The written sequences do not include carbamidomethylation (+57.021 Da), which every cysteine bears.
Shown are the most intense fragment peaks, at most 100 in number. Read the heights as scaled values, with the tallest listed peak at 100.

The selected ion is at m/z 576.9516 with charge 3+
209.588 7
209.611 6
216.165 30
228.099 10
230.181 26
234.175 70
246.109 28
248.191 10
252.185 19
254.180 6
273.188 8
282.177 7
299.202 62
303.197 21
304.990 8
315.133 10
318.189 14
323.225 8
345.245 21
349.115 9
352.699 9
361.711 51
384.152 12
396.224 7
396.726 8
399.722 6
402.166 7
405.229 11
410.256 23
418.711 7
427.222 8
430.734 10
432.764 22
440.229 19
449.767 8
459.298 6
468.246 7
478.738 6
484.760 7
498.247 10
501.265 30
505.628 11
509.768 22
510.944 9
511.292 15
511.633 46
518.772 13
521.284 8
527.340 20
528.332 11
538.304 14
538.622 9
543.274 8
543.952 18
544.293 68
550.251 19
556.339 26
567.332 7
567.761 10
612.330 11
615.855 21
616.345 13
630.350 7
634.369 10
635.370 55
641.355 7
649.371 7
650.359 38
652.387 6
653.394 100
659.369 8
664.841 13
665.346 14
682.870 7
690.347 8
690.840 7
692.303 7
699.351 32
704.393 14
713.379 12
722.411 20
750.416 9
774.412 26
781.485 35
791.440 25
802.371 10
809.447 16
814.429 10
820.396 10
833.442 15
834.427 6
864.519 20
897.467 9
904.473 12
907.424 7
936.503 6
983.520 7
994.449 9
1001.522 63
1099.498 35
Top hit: TK[+4.0251]S[+79.9663]PK[+4.0251]PAES[+79.9663]PQSATK[+4.0251] (90%); alternatively T[+79.9663]K[+4.0251]SPK[+4.0251]PAES[+79.9663]PQSATK[+4.0251] (10%)
Modifications: a SILAC label on K2, phosphorylation on S3, a SILAC label on K5, phosphorylation on S9 and a SILAC label on K15
Theoretical neutral mass: 1727.8286 Da
Share of listed intensity explained: 39%
Cleavages seen: 10 of 14
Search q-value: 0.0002
Precursor neutral mass: 1727.833 Da
Residues whose order the peaks leave open: T1-K2, P4-K5, P6-A7, T14-K15
Ion assignments, assuming the first: 252.185 y2, 323.225 y3, 410.256 y4, 538.304 y5, 635.370 y6, 318.189 y6^2+, 802.371 y7, 1099.498 y10, 550.251 y10^2+, 664.841 y12^2+, 234.175 b2, 630.350 b5, 399.722 b7^2+, 521.284 y5-NH3, 704.393 y7-H3PO4, 352.699 y7-H3PO4^2+, 833.442 y8-H3PO4, 904.473 y9-H3PO4, 1001.522 y10-H3PO4, 501.265 y10-H3PO4^2+, 567.332 y11-H3PO4^2+, 615.855 y12-H3PO4^2+, 699.351 y13-H3PO4^2+, 216.165 b2-H2O, 303.197 b3-H3PO4, 384.152 b3-NH3, 612.330 b5-H2O, 690.347 b13-H3PO4^2+, 544.293 p-H3PO4^3+, 665.346 y12^2+ 13C

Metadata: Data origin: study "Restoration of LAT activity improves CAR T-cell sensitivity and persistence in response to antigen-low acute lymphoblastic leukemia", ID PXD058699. Species sampled: Homo sapiens. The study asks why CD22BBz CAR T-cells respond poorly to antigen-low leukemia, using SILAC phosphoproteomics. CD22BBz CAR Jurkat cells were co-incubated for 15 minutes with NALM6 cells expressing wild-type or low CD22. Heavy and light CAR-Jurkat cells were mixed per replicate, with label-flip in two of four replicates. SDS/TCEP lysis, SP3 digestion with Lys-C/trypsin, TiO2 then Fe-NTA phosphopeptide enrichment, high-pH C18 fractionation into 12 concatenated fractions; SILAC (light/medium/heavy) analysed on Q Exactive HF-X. Conditions of this sample: strain: Jurkat (CD22BBz CAR clone) co-incubated with NALM6; material: cells; time: 15 min co-incubation; extract: phosphopeptides (TiO2 and Fe-NTA enrichment); fraction: high pH fraction 11. The peptides come from proteins digested with trypsin. The fragmentation method was HCD, and the measurements were made on Q Exactive HF-X.